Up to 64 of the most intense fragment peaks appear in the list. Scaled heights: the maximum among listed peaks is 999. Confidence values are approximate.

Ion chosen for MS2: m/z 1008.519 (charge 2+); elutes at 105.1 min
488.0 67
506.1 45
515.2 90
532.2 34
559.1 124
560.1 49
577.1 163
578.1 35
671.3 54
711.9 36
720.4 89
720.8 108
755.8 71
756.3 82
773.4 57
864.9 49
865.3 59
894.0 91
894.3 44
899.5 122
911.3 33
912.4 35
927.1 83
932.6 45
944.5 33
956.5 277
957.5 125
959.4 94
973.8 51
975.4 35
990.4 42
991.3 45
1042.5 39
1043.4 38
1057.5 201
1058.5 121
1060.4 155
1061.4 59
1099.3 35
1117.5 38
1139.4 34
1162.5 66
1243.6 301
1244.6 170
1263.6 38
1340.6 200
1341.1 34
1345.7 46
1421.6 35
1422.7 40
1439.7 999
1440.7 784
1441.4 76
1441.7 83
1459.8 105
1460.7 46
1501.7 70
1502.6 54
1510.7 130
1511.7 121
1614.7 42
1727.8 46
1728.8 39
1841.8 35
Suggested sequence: SAEFAAPVWTGPMGVLINR [near certain]
Chemical formula: C92H142N24O25S
Cleavages seen: 12 of 18
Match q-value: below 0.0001
Identified fragments:
- y4, 515.2
- y6, 671.3
- y8, 899.5
- y9, 956.5
- y10, 1057.5
- y11, 1243.6
- y13, 1439.7
- y13++, 720.8
- y14, 1510.7
- y14++, 755.8
- y16++, 864.9
- b5, 506.1
- b6, 577.1
- b8, 773.4
- b9, 959.4
- b10, 1060.4
- b11, 1117.5
- b15, 1501.7
- b16, 1614.7
- b17, 1727.8
- b18, 1841.8
- y13-H2O, 1421.6
- y13-NH3, 1422.7
- b5-H2O, 488.0
- b6-H2O, 559.1
- b10-H2O, 1042.5
- b6-H2O 13C, 560.1
- b6 13C, 578.1
- y9 13C, 957.5
- y10 13C, 1058.5
- b10 13C, 1061.4
- y11 13C, 1244.6
- y13 13C, 1440.7
- b15 13C, 1502.6
- y14 13C, 1511.7

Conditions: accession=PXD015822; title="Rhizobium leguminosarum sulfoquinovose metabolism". Sample source (organism): Rhizobium cf. leguminosarum. Sample details: material: whole cell lysate; treatment: sulfoquinovose. The enzyme used for digestion was trypsin. MS/MS on LTQ Orbitrap Elite, fragmentation by CID. Expect fragment mass errors of up to 0.5 m/z.